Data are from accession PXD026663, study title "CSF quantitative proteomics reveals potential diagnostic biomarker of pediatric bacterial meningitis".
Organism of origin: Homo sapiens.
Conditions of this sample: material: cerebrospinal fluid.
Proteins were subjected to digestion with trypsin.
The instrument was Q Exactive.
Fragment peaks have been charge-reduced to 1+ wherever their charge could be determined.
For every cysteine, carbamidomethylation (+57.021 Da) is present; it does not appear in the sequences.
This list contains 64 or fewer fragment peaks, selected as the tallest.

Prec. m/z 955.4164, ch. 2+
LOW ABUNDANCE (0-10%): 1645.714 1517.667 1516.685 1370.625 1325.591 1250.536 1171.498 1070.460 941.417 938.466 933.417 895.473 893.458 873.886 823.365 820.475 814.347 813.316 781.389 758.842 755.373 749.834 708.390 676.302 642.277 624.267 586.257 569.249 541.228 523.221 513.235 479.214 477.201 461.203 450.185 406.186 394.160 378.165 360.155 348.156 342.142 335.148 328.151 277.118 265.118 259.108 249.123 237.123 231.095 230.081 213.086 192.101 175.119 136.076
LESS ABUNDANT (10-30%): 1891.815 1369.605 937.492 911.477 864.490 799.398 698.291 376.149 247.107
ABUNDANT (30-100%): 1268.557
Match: YTEFTPTEKDEYACR
Confidence in the match: 0.99
Modifications: only the fixed ones | Molecular formula: C83H120N20O30S | Monoisotopic mass: 1908.8200 Da | Mass error: -0.9 ppm | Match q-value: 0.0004 | Taxon: Homo sapiens | Specificity: one end was not made by the enzyme
What each peak is: 136.08 is imm Y, 175.12 is y1, 237.12 is a2, 247.11 is b2-H2O, 249.12 is int FT, 259.11 is int EF-H2O, 265.12 is b2, 277.12 is int EF, 328.15 is int PTE, 335.15 is y2, 360.16 is int TEF-H2O, 376.15 is b3-H2O, 378.17 is int TEF, 394.16 is b3, 406.19 is y3, 479.21 is int TEFT, 513.24 is a4, 523.22 is b4-H2O, 541.23 is b4, 569.25 is y4, 586.26 is y9^2+, 624.27 is b5-H2O, 642.28 is b5, 676.30 is y11-H2O^2+, 698.29 is y5, 749.83 is y12-H2O^2+, 758.84 is y12^2+, 813.32 is y6, 814.35 is y13-H2O^2+, 823.37 is y13^2+, 873.89 is y14^2+, 941.42 is y7, 1070.46 is y8, 1171.50 is y9, 1250.54 is y10-H2O, 1268.56 is y10, 1369.61 is y11, 1516.69 is y12, 1645.71 is y13